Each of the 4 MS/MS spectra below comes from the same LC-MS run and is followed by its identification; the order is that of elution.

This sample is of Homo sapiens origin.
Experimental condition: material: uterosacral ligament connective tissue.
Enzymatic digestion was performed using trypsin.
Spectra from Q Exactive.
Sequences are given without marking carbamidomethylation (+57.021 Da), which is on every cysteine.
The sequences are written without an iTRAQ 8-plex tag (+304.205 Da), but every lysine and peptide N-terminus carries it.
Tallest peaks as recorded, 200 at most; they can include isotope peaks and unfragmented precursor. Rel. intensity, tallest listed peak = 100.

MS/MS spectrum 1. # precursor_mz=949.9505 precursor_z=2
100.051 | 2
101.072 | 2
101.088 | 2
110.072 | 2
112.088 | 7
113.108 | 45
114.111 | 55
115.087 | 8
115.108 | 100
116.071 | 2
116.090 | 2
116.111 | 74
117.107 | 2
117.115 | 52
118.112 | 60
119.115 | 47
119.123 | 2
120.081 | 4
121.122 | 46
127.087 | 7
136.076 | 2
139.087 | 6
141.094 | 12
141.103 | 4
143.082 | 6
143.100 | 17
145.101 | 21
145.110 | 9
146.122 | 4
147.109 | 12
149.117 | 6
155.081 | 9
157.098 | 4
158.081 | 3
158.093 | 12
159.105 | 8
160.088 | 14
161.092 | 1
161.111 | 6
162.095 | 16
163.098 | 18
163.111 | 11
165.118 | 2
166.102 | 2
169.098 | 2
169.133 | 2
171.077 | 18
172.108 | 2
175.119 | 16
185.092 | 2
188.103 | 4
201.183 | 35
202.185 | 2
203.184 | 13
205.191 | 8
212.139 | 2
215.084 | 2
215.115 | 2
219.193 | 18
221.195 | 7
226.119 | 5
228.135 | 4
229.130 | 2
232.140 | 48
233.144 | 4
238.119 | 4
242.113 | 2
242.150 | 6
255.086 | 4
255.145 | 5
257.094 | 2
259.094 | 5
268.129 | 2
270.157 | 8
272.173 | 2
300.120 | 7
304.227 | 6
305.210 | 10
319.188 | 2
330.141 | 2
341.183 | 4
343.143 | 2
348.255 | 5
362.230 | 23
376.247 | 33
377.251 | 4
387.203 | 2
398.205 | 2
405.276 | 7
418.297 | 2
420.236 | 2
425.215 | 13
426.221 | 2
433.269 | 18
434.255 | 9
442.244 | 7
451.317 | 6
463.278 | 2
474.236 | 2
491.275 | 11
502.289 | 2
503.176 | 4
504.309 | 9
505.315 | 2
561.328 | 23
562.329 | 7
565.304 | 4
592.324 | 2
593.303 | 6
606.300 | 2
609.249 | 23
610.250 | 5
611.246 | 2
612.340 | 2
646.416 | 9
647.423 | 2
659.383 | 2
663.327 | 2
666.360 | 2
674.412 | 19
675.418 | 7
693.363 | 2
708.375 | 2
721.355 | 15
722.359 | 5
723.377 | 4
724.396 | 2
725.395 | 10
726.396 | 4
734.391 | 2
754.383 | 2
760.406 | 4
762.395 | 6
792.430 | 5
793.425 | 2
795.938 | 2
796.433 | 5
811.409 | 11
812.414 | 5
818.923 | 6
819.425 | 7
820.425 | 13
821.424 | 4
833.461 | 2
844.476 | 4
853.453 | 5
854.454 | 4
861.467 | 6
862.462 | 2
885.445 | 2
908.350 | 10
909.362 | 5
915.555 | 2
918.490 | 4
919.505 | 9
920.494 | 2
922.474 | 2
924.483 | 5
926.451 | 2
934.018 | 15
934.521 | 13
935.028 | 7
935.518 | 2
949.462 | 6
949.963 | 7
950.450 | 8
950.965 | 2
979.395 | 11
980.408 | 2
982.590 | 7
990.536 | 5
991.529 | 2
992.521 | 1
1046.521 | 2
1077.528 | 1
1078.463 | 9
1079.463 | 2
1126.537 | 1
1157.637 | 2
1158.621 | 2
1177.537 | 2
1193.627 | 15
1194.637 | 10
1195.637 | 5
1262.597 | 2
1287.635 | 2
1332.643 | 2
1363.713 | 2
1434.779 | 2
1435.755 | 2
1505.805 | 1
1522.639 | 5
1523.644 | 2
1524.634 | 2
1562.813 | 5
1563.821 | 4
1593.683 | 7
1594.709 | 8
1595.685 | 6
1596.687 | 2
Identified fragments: immonium Q = 101.072, immonium R-NH3 = 112.088, reporter ion = 113.108, reporter ion = 114.111, reporter ion = 115.108, reporter ion = 116.111, reporter ion = 117.107, reporter ion = 117.115, reporter ion = 118.112, reporter ion = 119.115, reporter ion = 121.122, y1-NH3 = 158.093, y1 = 175.119, y2-NH3 = 215.115, y2 = 232.140, y2 isotope = 233.144, int. PSD = 300.120, tag ion = 305.210, y3-NH3 = 330.141, a1 = 348.255, b1 = 376.247, b1 isotope = 377.251, a2 = 405.276, b2 = 433.269, a3 = 565.304, b3 = 593.303, y5 = 609.249, y5 isotope = 610.250, a4 = 693.363, b4 = 721.355, b4 isotope = 722.359, a5 = 792.430, b5 = 820.425, b5 isotope = 821.424, y8 = 908.350, y8 isotope = 909.362, b6 = 919.505, y9 = 979.395, b7 = 990.536, y10 = 1078.463, y10 isotope = 1079.463, y11 = 1177.537, y14 = 1522.639, y14 isotope = 1523.644
Rank 1: AGCQVVAPSDMMDGR via the M+1 peak
Estimated probability: 0.99
Formula: C69[13C]7H128N23[15N]O26S3
Neutral mass: 1897.886 Da (M+1 peak)

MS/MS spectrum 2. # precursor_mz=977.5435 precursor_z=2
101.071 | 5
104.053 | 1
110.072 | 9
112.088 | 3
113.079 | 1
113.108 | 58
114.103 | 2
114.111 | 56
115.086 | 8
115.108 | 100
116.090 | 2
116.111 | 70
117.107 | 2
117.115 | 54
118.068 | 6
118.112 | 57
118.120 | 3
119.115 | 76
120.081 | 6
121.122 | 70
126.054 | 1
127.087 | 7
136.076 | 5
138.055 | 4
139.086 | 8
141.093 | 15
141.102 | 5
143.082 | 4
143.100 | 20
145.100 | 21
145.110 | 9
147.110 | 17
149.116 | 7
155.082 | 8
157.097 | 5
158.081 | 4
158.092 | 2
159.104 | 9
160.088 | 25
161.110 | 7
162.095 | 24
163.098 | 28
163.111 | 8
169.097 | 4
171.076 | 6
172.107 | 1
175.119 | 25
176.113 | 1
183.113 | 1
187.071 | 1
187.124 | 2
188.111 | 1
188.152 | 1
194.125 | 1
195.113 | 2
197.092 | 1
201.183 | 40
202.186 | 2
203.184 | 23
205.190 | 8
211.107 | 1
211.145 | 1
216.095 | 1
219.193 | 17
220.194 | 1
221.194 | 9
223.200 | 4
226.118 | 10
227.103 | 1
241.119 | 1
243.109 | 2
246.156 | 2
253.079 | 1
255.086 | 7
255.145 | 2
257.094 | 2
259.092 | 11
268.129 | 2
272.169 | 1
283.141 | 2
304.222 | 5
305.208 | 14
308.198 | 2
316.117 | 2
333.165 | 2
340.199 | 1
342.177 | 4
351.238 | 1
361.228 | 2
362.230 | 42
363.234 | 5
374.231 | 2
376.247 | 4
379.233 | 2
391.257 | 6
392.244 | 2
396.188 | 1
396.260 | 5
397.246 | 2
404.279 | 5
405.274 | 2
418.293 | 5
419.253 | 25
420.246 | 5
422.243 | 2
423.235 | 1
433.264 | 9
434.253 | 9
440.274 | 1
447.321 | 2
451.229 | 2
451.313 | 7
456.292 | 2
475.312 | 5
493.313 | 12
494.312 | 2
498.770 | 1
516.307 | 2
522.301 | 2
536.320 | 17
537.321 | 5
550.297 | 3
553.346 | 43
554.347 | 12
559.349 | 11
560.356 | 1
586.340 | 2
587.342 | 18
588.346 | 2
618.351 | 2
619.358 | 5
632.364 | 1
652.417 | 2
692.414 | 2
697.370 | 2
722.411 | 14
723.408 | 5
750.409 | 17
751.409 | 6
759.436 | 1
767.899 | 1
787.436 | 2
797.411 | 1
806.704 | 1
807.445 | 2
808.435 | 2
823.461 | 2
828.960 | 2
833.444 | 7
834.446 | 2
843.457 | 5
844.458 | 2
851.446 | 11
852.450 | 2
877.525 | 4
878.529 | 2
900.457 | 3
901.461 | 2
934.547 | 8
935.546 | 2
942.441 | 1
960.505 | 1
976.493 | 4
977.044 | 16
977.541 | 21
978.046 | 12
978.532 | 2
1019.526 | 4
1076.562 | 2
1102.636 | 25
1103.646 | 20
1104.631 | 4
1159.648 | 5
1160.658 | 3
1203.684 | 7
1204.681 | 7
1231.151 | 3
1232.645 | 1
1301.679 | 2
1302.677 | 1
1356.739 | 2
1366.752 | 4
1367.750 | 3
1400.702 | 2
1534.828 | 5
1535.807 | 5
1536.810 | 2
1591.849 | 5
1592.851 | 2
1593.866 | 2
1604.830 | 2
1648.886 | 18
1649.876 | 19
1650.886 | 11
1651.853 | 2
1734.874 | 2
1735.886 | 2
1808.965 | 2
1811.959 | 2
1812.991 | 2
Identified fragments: immonium Q = 101.071, immonium R-NH3 = 112.088, reporter ion = 113.108, reporter ion = 114.103, reporter ion = 114.111, reporter ion = 115.108, reporter ion = 116.111, reporter ion = 117.107, reporter ion = 117.115, reporter ion = 118.112, reporter ion = 118.120, reporter ion = 119.115, reporter ion = 121.122, immonium Y = 136.076, y1-NH3 = 158.092, y1 = 175.119, int. GPA = 226.118, y2 = 246.156, int. GPQ = 283.141, int. PPL = 308.198, b1 = 362.230, b1 isotope = 363.234, int. PPLA = 379.233, a2 = 391.257, b2 = 419.253, int. PQVP = 422.243, int. PAGPQ = 451.229, y4 = 456.292, b3 = 516.307, y5-NH3 = 536.320, y5-NH3 isotope = 537.321, int. PAGPQV = 550.297, y5 = 553.346, y5 isotope = 554.347, a4 = 559.349, a4 isotope = 560.356, b4 = 587.342, b4 isotope = 588.346, y6 = 652.417, a5 = 722.411, a5 isotope = 723.408, b5 = 750.409, b5 isotope = 751.409, y16-H2O++ = 787.436, a6 = 823.461, b6-H2O = 833.444, b6-H2O isotope = 834.446, b6 = 851.446, b6 isotope = 852.450, y8 = 877.525, y8 isotope = 878.529, y9 = 934.547, y9 isotope = 935.546, p++ = 977.044, p++ isotope = 977.541, p++ 2nd isotope = 978.046, b9 = 1076.562, y11 = 1102.636, y11 isotope = 1103.646, y12 = 1203.684, y12 isotope = 1204.681, b11 = 1301.679, b11 isotope = 1302.677, y13 = 1366.752, y13 isotope = 1367.750, y15 = 1534.828, y16 = 1591.849, y16 isotope = 1592.851, y16 2nd isotope = 1593.866
Rank 1: GGPAYTPAGPQVPPLAR via the M+1 peak
Estimated probability: 0.99
Formula: C82[13C]7H141N24[15N]O24
Neutral mass: 1953.072 Da (M+1 peak)

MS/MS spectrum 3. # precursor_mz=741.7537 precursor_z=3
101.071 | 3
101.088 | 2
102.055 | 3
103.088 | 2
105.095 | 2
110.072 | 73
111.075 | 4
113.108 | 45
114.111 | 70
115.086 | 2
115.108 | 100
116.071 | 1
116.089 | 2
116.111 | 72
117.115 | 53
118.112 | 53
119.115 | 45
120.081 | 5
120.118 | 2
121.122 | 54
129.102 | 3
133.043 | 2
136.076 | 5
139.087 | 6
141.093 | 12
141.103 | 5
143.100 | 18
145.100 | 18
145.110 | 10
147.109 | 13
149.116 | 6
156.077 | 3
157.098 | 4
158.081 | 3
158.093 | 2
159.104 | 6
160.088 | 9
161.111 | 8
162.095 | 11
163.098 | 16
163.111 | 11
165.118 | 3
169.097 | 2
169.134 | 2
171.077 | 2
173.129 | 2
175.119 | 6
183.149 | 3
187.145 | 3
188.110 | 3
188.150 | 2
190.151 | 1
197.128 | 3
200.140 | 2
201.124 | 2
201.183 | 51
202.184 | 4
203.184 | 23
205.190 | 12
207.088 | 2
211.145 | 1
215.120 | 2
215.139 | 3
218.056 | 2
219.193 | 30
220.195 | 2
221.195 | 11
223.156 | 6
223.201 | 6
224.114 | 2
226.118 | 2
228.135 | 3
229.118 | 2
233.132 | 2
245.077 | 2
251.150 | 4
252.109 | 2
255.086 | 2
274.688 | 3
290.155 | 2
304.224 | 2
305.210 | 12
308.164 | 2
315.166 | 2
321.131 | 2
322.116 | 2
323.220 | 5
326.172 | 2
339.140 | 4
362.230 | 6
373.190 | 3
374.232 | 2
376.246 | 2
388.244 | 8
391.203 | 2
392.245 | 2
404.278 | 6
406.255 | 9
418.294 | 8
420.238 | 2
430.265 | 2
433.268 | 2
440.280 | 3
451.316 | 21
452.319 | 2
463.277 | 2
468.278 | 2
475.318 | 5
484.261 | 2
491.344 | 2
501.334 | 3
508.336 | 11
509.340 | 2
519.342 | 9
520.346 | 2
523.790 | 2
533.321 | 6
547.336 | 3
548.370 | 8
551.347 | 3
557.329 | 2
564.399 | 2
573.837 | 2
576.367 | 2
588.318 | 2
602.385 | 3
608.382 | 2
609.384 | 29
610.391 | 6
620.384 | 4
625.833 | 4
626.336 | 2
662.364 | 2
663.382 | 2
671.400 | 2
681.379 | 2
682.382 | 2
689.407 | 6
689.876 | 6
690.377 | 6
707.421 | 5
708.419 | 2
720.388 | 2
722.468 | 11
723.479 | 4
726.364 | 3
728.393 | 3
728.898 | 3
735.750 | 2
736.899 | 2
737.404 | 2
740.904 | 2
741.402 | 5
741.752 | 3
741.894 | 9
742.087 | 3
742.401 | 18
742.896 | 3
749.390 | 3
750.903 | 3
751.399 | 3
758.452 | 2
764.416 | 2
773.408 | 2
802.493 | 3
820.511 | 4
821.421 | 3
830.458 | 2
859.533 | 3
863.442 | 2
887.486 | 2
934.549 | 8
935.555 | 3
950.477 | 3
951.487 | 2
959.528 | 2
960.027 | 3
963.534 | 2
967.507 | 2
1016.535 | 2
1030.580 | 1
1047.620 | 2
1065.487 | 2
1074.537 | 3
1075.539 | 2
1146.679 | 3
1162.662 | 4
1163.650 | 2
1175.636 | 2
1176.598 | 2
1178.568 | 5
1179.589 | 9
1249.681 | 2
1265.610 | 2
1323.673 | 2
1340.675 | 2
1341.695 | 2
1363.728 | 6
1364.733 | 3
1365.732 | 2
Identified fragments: immonium H = 110.072, immonium H isotope = 111.075, reporter ion = 113.108, reporter ion = 114.111, reporter ion = 115.108, reporter ion = 116.111, reporter ion = 117.115, reporter ion = 118.112, reporter ion = 119.115, reporter ion = 120.118, reporter ion = 121.122, tag ion = 305.210, int. SLN = 315.166, int. SNH-H2O = 321.131, int. SNH = 339.140, b1 = 406.255, y5++ = 430.265, y1 = 451.316, y1 isotope = 452.319, a2 = 491.344, b2-H2O = 501.334, y2 = 508.336, y2 isotope = 509.340, b2 = 519.342, b2 isotope = 520.346, y8++ = 588.318, b3-H2O = 602.385, y3 = 609.384, y3 isotope = 610.391, b3 = 620.384, b4-H2O = 689.407, b4 = 707.421, b4 isotope = 708.419, y4 = 722.468, p-NH3+++ = 735.750, b11++ = 750.903, b11++ isotope = 751.399, b5-H2O = 802.493, b5 = 820.511, y5 = 859.533, b6 = 934.549, b6 isotope = 935.555, b7 = 1047.620, b8 = 1162.662, y8 = 1175.636, b9 = 1249.681, b10 = 1363.728, b10 isotope = 1364.733, b10 2nd isotope = 1365.732
Rank 1: TITSLNLDSNHITGK via the M+1 peak
Estimated probability: 0.90
Next best: TITSLNLDSN[Deamidated]HITGK 0.05
Either deamidation, or the instrument picked a heavier isotope.
Formula: C82[13C]14H164N26[15N]2O31
Neutral mass: 2222.239 Da (M+1 peak)

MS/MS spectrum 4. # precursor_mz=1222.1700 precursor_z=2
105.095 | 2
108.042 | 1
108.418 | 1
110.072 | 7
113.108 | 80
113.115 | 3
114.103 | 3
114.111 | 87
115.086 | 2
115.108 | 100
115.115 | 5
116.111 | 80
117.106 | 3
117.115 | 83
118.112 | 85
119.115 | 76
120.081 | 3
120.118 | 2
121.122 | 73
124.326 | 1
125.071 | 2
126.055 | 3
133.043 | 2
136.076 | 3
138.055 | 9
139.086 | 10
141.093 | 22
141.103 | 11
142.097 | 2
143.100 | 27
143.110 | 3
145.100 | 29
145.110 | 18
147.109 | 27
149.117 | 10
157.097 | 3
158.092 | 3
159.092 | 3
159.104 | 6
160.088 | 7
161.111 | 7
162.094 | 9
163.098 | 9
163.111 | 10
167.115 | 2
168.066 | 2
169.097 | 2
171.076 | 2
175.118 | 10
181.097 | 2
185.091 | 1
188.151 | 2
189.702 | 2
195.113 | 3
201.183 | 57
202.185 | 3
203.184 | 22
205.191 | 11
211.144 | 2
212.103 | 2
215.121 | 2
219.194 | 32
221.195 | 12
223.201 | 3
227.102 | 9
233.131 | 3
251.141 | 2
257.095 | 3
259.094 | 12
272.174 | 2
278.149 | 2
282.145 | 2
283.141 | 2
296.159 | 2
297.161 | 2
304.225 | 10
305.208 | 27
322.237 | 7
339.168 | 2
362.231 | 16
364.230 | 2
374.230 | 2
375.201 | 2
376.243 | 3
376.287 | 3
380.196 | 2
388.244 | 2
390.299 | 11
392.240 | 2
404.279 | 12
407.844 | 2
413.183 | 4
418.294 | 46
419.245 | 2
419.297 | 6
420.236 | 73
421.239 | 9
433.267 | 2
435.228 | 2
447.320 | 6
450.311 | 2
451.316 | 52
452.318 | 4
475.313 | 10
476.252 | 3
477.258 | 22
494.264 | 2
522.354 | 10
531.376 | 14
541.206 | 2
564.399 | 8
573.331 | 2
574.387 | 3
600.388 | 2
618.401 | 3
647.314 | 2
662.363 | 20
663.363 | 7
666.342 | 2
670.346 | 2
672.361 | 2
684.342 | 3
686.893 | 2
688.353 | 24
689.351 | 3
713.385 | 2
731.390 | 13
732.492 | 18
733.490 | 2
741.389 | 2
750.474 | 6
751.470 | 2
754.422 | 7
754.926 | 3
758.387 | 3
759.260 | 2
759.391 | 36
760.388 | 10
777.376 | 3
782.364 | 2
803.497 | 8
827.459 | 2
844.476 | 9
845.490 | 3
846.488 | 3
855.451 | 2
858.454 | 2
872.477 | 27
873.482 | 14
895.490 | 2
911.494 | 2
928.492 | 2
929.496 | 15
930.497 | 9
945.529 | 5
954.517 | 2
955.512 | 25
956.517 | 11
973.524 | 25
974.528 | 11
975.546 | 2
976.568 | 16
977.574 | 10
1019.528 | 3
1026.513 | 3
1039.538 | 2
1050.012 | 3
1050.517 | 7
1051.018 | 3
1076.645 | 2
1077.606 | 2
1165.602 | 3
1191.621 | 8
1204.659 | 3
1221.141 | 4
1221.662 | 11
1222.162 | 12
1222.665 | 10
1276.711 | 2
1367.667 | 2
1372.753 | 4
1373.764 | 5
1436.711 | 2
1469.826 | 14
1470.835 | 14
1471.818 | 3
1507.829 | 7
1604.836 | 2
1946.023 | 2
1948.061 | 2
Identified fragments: reporter ion = 113.108, reporter ion = 113.115, reporter ion = 114.103, reporter ion = 114.111, reporter ion = 115.108, reporter ion = 115.115, reporter ion = 116.111, reporter ion = 117.106, reporter ion = 117.115, reporter ion = 118.112, reporter ion = 119.115, reporter ion = 120.118, reporter ion = 121.122, immonium W = 159.092, int. TPP-H2O = 278.149, int. PNA = 283.141, int. TPP = 296.159, tag ion = 305.208, a1 = 392.240, int. PEW = 413.183, b1 = 420.236, b1 isotope = 421.239, y1 = 451.316, y1 isotope = 452.318, b2 = 477.258, y2 = 564.399, b4-H2O = 670.346, y9++ = 686.893, b4 = 688.353, b4 isotope = 689.351, b5-H2O = 741.389, y3 = 750.474, b5 = 759.391, b5 isotope = 760.388, a6 = 844.476, b6-NH3 = 855.451, b6 = 872.477, b6 isotope = 873.482, a7 = 945.529, b7-H2O = 955.512, b7-H2O isotope = 956.517, b7 = 973.524, b7 isotope = 974.528, y5 = 976.568, y5 isotope = 977.574, y6 = 1077.606, y9 = 1372.753, y9 isotope = 1373.764, y10 = 1469.826, y10 isotope = 1470.835, y15-H2O = 1948.061
Rank 1: DGPNALTPPPTTPEWIK via the M+1 peak
Estimated probability: 0.99
Formula: C98[13C]14H176N26[15N]2O32
Neutral mass: 2442.325 Da (M+1 peak)